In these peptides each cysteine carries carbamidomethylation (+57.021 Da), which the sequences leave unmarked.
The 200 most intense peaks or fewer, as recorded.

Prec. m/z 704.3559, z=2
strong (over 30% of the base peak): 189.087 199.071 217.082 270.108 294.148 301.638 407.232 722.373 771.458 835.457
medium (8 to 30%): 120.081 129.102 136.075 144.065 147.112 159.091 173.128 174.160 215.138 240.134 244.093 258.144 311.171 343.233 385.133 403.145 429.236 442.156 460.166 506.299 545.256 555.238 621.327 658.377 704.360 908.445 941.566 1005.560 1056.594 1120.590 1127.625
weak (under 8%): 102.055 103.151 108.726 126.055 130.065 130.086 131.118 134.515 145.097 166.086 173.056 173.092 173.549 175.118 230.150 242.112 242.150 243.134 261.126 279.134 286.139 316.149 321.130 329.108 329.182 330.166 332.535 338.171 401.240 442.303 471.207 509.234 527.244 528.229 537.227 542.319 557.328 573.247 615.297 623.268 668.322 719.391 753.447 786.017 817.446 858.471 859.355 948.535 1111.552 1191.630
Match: DTADGILTDVIM[Oxidation]K - very strong
Monoisotopic mass: 1406.6963 Da
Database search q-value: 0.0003
Organism: Xenopus laevis
Stretches of unproven order: D1-T2
Peak labels:
* 129.102 = y1-H2O
* 130.086 = y1-NH3
* 145.097 = int TA-CO
* 147.112 = y1
* 173.056 = int DG
* 173.092 = int TA
* 189.087 = a2
* 199.071 = b2-H2O
* 215.138 = int LT
* 217.082 = b2
* 230.150 = y2-CH4SO
* 244.093 = int ADG
* 261.126 = int IM[Oxidation]
* 270.108 = b3-H2O
* 286.139 = int DGI
* 294.148 = y2
* 316.149 = int TDV
* 330.166 = int LTD
* 343.233 = y3-CH4SO
* 385.133 = b4-H2O
* 403.145 = b4
* 407.232 = y3
* 429.236 = int LTDV
* 442.156 = b5-H2O
* 442.303 = y4-CH4SO
* 460.166 = b5
* 506.299 = y4
* 545.256 = a6
* 555.238 = b6-H2O
* 557.328 = y5-CH4SO
* 573.247 = b6
* 621.327 = y5
* 658.377 = y6-CH4SO
* 668.322 = b7-H2O
* 722.373 = y6
* 771.458 = y7-CH4SO
* 817.446 = y7-H2O
* 835.457 = y7
* 941.566 = y9-CH4SO
* 948.535 = y8
* 1005.560 = y9
* 1056.594 = y10-CH4SO
* 1120.590 = y10
* 1127.625 = y11-CH4SO
* 1191.630 = y11

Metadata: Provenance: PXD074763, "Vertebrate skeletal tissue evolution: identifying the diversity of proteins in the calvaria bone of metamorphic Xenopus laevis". The sample material stems from Xenopus laevis. Proteins were proteolysed with trypsin. MS instrument: Q Exactive HF-X. The peak lists were processed by MaxQuant, which moves fragments of known charge to their 1+ m/z.